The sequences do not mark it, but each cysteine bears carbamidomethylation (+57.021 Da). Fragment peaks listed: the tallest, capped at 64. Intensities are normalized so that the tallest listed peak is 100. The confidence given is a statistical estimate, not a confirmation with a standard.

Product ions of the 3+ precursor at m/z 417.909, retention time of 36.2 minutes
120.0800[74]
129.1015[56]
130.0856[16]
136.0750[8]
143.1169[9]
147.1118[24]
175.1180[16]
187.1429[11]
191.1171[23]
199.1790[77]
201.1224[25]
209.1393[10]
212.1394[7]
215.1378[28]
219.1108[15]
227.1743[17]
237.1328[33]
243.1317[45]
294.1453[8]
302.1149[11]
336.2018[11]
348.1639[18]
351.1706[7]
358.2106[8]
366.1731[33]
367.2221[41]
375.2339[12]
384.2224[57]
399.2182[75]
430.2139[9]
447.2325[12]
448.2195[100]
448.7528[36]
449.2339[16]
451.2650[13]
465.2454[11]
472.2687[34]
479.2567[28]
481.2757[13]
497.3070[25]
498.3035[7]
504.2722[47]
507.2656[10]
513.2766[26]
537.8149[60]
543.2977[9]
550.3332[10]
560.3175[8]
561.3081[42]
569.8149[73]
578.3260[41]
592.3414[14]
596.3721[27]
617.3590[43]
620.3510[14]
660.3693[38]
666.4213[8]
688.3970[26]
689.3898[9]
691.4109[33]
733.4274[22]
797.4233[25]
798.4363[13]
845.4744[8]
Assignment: ILEVHVLPGM(ox)K [confident]
Mods: oxidation on M10; Elemental formula: C57H98N14O15S; Theoretical neutral mass: 1250.7057 Da; Protein: DNaJ domain (Prokaryotic heat shock protein) (dnj-19, O16303); Observed mass: 1250.705 Da
Peak identities: 129.1015 y1-H2O, 130.0856 y1-NH3, 147.1118 y1, 199.1790 a2, 227.1743 b2, 294.1453 y2, 302.1149 internal PGM(ox), 336.2018 internal VHV, 348.1639 internal EVH-H2O, 351.1706 y3, 366.1731 internal EVH, 367.2221 y7-CH4SO²⁺, 384.2224 y4-CH4SO, 399.2182 y7²⁺, 448.2195 y4, 448.7528 y8²⁺, 465.2454 internal EVHV, 479.2567 internal LEVH, 481.2757 y9-CH4SO²⁺, 497.3070 y5-CH4SO, 504.2722 y9-H2O²⁺, 513.2766 y9²⁺, 537.8149 y10-CH4SO²⁺, 561.3081 y5, 569.8149 y10²⁺, 592.3414 b5, 596.3721 y6-CH4SO, 660.3693 y6, 691.4109 b6, 733.4274 y7-CH4SO, 797.4233 y7

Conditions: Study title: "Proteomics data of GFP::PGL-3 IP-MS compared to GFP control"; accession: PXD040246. The material is from Caenorhabditis elegans. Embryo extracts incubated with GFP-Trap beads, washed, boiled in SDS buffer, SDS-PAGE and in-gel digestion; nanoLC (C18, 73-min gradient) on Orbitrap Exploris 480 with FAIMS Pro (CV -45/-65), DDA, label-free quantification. Proteolytic enzyme: trypsin. Spectra were acquired by HCD fragmentation; the instrument was Orbitrap Exploris 480.